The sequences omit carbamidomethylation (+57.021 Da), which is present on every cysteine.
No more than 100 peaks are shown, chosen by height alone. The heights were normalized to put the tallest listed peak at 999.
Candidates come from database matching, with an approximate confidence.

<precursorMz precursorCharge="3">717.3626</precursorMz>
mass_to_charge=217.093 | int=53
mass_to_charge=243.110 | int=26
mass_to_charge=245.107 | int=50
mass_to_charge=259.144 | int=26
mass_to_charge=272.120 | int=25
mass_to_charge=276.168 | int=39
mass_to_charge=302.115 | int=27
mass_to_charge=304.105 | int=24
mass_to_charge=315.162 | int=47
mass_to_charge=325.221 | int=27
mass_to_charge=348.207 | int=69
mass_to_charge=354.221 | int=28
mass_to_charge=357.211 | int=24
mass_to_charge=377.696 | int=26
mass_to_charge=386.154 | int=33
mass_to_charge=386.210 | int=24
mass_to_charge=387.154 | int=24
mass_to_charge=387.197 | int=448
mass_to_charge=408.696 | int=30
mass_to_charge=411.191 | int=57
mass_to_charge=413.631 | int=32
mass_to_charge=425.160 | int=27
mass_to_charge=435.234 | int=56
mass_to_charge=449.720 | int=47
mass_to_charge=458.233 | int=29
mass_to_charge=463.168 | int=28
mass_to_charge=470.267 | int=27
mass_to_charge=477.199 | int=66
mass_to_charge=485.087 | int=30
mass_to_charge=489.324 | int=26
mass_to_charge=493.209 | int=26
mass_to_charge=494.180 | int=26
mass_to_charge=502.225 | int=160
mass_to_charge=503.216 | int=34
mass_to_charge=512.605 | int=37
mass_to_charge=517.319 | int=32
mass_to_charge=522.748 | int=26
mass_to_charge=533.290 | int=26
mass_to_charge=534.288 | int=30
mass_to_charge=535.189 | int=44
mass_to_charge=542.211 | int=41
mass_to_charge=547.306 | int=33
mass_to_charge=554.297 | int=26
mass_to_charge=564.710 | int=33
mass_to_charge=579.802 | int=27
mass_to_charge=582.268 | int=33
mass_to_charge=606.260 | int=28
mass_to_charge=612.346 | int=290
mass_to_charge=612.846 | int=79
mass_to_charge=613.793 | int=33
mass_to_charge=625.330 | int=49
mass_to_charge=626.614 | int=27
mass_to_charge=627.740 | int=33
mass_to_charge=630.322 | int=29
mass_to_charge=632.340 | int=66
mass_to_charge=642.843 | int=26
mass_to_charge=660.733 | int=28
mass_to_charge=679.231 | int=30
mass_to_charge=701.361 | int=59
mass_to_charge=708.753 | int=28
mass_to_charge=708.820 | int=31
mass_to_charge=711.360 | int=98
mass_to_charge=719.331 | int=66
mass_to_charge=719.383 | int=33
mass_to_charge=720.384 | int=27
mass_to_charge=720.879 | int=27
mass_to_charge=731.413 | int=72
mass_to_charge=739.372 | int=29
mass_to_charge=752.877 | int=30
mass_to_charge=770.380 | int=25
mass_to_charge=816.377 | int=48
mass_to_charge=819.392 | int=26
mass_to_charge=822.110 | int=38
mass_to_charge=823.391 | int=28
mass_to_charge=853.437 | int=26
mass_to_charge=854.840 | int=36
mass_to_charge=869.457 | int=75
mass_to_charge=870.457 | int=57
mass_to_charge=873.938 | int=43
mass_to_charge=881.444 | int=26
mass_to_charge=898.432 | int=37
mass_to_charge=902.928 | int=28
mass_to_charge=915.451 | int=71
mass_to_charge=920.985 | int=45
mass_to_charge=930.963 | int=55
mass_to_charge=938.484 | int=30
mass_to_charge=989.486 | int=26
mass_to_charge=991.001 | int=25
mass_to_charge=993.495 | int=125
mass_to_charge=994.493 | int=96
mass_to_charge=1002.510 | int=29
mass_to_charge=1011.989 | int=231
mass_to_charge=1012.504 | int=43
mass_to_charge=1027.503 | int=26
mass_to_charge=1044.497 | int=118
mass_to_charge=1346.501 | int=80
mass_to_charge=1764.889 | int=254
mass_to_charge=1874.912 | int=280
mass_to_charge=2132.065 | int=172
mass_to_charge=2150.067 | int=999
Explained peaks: 387.197 (y3 +PDR), 502.225 (y4 +D), 630.322 (y5 +K), 701.361 (y6 +A), 816.377 (y7 +D), 408.696 (y7 2+), 915.451 (y8 +V), 458.233 (y8 2+), 1044.497 (y9 +E), 522.748 (y9 2+), 873.938 (y15 2+), 1874.912 (y17 +AG), 276.168 (b2 +KF), 517.319 (b5 +AGI), 632.340 (b6 +D), 731.413 (b7 +V), 993.495 (b9 +FD), 930.963 (b17 2+), 898.432 (y8-NH3), 449.720 (y8-NH3 2+), 259.144 (b2-NH3), 711.360 (p-H2O 3+), 2150.067 (p), 477.199 (int. DVFD), 994.493 (b9 13C)
Match: KFAGIDVFDIEVDAKDPDR [high]
Mods: none
Chemical formula: C96H148N24O32
Precursor error: -1.5 ppm
Share of listed intensity explained: 48%
Cleavages seen: 14 of 18
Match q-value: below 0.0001
Source protein: NADP-dependent malic enzyme (CCNA_02704, A0A0H3CCV7)
Protein's organism: Caulobacter vibrioides
Order not fixed by the main ion series: K1-F2, A3-G4, F8-D9, D18-R19

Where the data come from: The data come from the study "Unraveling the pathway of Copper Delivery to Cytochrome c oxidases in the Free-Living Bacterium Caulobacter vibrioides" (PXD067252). This sample is of Caulobacter vibrioides NA1000 origin. Sample conditions: strain: NA1000; material: whole cells. The peptides come from proteins digested with trypsin. MS used: timsTOF Pro.